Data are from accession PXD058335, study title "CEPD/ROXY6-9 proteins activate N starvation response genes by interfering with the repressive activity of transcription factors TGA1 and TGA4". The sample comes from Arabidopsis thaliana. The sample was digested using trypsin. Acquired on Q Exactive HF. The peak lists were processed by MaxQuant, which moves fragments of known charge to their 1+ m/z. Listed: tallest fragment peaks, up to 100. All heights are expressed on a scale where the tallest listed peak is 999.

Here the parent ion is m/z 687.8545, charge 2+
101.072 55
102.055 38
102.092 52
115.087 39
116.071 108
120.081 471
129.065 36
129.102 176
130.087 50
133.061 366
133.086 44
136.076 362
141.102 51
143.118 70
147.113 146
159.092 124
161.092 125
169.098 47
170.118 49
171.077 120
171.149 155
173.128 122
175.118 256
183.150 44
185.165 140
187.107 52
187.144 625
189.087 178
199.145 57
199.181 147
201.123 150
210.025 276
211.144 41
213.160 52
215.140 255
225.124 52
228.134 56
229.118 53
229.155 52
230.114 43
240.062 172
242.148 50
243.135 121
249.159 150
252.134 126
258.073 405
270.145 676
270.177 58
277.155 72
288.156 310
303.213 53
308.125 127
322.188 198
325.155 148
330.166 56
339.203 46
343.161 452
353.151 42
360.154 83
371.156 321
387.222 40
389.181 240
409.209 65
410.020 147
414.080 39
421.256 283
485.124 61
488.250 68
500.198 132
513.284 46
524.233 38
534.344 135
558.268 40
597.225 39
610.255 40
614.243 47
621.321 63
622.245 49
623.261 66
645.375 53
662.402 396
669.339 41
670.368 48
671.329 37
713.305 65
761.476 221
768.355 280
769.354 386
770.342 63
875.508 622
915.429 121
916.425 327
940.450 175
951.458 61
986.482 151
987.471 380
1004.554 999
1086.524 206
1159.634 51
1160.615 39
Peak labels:
ion	m/z
y1	175.118
y2	322.188
y3	421.256
y4	534.344
y5	662.402
y6	761.476
y7	875.508
y8	1004.554
b2	258.073
b3	371.156
b4	500.198
b5	614.243
b6	713.305
y5-NH3	645.375
b2-H2O	240.062
b3-H2O	353.151
b5-NH3	597.225
a3	343.161
immonium Q	101.072
immonium E	102.055
immonium F	120.081
Suggested sequence: [+27.9949]-DNIENVQIVFR (confidence 0.80); else other (confidence 0.20)
Neutral mass: 1373.694 Da